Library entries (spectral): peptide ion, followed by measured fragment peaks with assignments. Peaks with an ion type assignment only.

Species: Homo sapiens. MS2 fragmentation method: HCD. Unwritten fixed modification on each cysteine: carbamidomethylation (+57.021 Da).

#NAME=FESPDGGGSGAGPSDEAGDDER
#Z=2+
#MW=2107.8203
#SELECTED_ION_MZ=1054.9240
120.082 188 immonium F
175.120 223 y1+
185.094 89 internal SP
213.089 115 internal PD
249.125 150 a2+
270.111 126 internal PDG
277.120 202 b2+
282.111 93 internal SPD-H2O
300.121 129 internal SPD
304.164 999 y2+
384.154 44 internal PDGGG
419.191 308 y3+
534.216 45 y4+
591.240 299 y5+
662.281 268 y6+
773.305 129 y7-H2O+
791.325 261 y7+
816.322 45 b9-H2O+
873.347 234 y19++
906.351 104 y8+
916.870 100 y20++
993.374 41 y9+
1090.440 375 y10+
1129.453 45 y11-H2O+
1147.458 746 y11+
1218.505 169 y12+
1275.512 268 y13+
1362.547 102 y14+
1419.578 47 y15+
1533.595 49 y17+
Reliability: near certain

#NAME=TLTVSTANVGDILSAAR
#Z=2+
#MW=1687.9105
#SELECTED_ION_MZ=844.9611
173.129 239 internal TV-CO
175.119 362 y1+
187.145 664 a2+
197.128 142 b2-H2O+
201.124 190 internal TV
215.139 739 b2+
298.177 670 b3-H2O+
316.187 354 b3+
397.245 128 b4-H2O+
404.224 143 y4+
630.394 402 y6+
802.443 778 y8+
901.514 306 y9+
1015.554 528 y10+
1086.592 442 y11+
1187.639 401 y12+
1274.672 999 y13+
1373.739 299 y14+
1474.796 250 y15+
Reliability: near certain